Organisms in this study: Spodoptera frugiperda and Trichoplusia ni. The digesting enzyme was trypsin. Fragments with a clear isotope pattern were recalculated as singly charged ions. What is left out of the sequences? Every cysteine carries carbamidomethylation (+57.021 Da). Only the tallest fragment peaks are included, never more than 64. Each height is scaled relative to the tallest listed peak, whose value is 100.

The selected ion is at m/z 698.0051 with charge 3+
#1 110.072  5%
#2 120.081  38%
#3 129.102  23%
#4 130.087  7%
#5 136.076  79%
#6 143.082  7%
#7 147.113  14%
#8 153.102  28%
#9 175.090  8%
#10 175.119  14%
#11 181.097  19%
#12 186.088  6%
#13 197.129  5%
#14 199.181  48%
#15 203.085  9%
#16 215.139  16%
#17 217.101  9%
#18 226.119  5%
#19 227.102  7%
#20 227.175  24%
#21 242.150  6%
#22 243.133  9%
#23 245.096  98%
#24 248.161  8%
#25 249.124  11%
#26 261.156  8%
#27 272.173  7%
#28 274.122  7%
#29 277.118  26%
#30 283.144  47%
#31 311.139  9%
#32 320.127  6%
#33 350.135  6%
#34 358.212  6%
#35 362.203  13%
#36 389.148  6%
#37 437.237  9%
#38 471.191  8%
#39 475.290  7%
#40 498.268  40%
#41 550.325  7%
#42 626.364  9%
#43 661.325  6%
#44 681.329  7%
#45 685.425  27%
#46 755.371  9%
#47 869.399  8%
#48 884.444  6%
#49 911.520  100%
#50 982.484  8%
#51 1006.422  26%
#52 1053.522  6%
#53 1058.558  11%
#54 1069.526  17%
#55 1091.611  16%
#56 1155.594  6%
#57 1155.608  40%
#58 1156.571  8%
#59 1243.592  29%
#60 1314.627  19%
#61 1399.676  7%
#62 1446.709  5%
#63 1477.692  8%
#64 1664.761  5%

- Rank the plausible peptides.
  1. LIMAADYASSGGAEEKPPER, confident, 99%

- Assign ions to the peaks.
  [(175.119, "y1"), (498.268, "y4"), (626.364, "y5"), (884.444, "y7"), (1069.526, "y10"), (1156.571, "y11"), (1243.592, "y12"), (1314.627, "y13"), (1477.692, "y14"), (227.175, "b2"), (358.212, "b3"), (199.181, "a2"), (186.088, "GGA internal"), (274.122, "MAA internal"), (350.135, "ADY internal"), (389.148, "MAAD internal"), (136.076, "Y immonium")]

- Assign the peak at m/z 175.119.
  m/z 175.119, ion y1, the last residue (R), charge 1+.

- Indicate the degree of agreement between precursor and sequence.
  Calculation gives m/z 698.0054, hence an error of -0.4 ppm.